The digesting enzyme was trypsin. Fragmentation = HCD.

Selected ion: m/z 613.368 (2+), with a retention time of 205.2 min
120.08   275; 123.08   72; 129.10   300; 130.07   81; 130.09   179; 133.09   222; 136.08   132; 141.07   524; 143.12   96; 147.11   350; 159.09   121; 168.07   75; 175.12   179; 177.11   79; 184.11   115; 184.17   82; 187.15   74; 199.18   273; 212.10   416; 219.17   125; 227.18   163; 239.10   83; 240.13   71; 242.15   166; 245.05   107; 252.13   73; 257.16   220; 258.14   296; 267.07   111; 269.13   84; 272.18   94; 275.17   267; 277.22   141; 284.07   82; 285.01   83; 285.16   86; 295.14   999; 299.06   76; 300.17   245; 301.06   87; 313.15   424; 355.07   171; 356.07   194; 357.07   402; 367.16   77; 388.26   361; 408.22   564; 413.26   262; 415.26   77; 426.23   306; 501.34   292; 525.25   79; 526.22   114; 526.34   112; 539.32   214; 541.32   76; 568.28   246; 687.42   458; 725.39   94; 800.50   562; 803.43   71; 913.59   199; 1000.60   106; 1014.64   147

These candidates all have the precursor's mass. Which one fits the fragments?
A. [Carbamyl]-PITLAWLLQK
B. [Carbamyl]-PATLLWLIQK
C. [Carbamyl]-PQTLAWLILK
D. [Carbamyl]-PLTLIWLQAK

The answer is B.

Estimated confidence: 99%
What each peak is:
147.11	y1
275.17	y2
388.26	y3
501.34	y4
687.42	y5
800.50	y6
913.59	y7
1014.64	y8
141.07	b1
212.10	b2
313.15	b3
426.23	b4
539.32	b5
725.39	b6
129.10	y1-H2O
130.09	y1-NH3
257.16	y2-H2O
258.14	y2-NH3
295.14	b3-H2O
408.22	b4-H2O
184.11	a2
285.16	a3
199.18	internal LL-CO
227.18	internal LL
242.15	internal IQ
272.18	internal LW-CO
300.17	internal LW
413.26	internal LLW
526.34	internal LLWL
541.32	internal WLIQ
159.09	immonium W